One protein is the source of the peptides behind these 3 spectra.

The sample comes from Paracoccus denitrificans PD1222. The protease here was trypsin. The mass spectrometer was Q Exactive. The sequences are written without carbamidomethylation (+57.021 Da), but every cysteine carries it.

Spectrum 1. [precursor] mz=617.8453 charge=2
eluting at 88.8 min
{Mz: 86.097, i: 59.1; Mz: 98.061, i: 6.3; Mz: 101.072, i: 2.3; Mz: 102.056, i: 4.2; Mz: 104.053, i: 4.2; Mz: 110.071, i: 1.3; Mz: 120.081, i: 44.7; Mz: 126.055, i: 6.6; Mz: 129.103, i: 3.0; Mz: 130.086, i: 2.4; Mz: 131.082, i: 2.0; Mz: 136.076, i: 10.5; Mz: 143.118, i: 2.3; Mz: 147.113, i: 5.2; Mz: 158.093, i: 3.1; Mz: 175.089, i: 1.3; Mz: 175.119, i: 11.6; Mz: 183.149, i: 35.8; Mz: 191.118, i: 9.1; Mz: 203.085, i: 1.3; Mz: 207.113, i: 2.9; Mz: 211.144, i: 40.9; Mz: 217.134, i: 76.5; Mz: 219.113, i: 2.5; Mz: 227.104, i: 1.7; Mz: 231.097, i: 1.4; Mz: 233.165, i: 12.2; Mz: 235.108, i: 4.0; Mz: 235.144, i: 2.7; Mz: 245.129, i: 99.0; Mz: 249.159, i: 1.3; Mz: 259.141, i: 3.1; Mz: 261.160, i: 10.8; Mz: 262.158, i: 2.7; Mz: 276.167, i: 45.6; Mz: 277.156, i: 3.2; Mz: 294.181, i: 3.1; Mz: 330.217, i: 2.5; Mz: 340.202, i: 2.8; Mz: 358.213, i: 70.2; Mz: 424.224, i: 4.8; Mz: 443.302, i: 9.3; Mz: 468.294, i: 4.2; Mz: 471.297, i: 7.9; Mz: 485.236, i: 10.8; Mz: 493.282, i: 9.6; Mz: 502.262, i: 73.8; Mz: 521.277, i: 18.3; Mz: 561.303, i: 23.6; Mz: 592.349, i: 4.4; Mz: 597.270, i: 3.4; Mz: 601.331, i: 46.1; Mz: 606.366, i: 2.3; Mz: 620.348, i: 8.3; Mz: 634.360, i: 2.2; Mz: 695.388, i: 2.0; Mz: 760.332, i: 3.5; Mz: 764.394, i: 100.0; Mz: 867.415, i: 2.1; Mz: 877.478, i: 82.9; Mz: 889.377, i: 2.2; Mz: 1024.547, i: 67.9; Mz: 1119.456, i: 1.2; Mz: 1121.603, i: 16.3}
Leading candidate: IPFLYVPETR (confidence 99%)
Fragment matches: imm. L/I (86.097), imm. E (102.056), imm. F (120.081), imm. Y (136.076), y1-NH3 (158.093), y1 (175.119), a2 (183.149), b2 (211.144), int PF-CO (217.134), int PE (227.104), int ET (231.097), int FL-CO (233.165), int PF (245.129), int LY-CO (249.159), y2-NH3 (259.141), int FL (261.160), y2 (276.167), int LY (277.156), a3 (330.217), b3-H2O (340.202), b3 (358.213), int FLY (424.224), a4 (443.302), b4 (471.297), y4-NH3 (485.236), y4 (502.262), int PFLY (521.277), y9++ (561.303), y5 (601.331), a5 (606.366), int PFLYV (620.348), b5 (634.360), y6 (764.394), y7 (877.478), y8 (1024.547), y9 (1121.603)

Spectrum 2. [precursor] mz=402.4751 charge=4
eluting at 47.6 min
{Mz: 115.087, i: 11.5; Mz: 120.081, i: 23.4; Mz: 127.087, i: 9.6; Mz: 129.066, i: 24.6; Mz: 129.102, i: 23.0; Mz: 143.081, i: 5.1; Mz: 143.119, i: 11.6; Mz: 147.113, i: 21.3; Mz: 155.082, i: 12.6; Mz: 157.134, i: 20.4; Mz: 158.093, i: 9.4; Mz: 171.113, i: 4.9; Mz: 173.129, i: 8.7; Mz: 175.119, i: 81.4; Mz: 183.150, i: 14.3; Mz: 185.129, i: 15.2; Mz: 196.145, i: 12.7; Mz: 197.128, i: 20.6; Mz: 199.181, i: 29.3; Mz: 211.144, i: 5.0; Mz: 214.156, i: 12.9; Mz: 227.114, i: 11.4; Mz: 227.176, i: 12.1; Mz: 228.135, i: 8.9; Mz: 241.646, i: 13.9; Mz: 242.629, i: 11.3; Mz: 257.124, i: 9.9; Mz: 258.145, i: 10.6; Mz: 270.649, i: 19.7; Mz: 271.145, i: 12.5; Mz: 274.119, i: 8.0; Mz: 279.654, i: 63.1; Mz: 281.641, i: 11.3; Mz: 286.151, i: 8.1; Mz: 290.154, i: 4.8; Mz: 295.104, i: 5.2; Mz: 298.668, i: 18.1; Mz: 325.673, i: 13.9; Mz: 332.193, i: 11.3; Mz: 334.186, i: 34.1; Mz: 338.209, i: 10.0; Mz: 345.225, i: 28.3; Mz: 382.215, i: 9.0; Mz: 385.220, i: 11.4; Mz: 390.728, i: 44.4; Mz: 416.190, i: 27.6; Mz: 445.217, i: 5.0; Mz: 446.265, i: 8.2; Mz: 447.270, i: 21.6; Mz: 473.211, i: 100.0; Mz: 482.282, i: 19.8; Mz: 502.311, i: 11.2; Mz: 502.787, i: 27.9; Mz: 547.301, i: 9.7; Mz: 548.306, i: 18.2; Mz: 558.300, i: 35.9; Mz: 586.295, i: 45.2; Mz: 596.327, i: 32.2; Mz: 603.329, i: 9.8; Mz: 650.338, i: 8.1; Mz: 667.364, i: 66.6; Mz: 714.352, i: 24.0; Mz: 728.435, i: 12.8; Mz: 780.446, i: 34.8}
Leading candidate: SRGDGLQILANHGIR (confidence 99%)
Fragment matches: int GL-CO (143.119), int LA-CO (157.134), y1-NH3 (158.093), int GL (171.113), y1 (175.119), int LA (185.129), int IL-CO (199.181), b2-NH3 (227.114), int IL (227.176), y4++ (241.646), y5-NH3++ (290.154), y5++ (298.668), y6-NH3++ (325.673), y6++ (334.186), y3 (345.225), y7-NH3++ (382.215), y7++ (390.728), b4 (416.190), a5 (445.217), y8++ (447.270), b5 (473.211), y4 (482.282), y9-NH3++ (502.787), a6 (558.300), b6 (586.295), y5 (596.327), y6-NH3 (650.338), y6 (667.364), b7 (714.352), y7 (780.446)

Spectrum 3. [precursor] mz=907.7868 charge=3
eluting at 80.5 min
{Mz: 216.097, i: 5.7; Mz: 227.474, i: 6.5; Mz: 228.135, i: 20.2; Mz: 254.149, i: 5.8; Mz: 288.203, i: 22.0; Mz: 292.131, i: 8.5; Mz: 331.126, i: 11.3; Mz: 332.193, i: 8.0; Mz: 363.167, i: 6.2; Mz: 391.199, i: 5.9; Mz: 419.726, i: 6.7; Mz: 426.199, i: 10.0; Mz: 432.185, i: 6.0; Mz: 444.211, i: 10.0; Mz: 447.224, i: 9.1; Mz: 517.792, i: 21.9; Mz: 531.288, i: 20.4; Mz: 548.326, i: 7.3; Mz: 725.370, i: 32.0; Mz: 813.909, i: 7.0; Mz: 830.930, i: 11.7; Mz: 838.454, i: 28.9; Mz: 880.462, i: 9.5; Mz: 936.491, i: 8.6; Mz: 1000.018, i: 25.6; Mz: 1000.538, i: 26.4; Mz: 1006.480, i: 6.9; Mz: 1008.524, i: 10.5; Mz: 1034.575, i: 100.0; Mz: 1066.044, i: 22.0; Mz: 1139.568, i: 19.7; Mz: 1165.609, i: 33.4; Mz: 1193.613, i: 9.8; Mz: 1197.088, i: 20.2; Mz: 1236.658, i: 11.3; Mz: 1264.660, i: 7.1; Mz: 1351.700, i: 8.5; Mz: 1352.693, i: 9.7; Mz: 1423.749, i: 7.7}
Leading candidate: LGGTDFDQQVSLSHAMPVLGHGGELR (confidence 99%)
Fragment matches: int GGT (216.097), b3 (228.135), y2 (288.203), int GGTD (331.126), y8++ (419.726), b5-H2O (426.199), b5 (444.211), y10++ (517.792), y5 (531.288), y7 (725.370), y16++ (830.930), y8 (838.454), y17++ (880.462), y19-NH3++ (1000.018), y19++ (1008.524), y10 (1034.575), y20++ (1066.044), y21++ (1139.568), y11 (1165.609), y22++ (1197.088), y12 (1236.658)

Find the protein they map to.
Molecular chaperone, DnaK (Pden_4255, A1B9X5).

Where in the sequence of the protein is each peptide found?
SRGDGLQILANHGIR (195-209), LGGTDFDQQVSLSHAMPVLGHGGELR (210-235), IPFLYVPETR (259-268).

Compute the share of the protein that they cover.
In residues: 51 of 412, or 12%.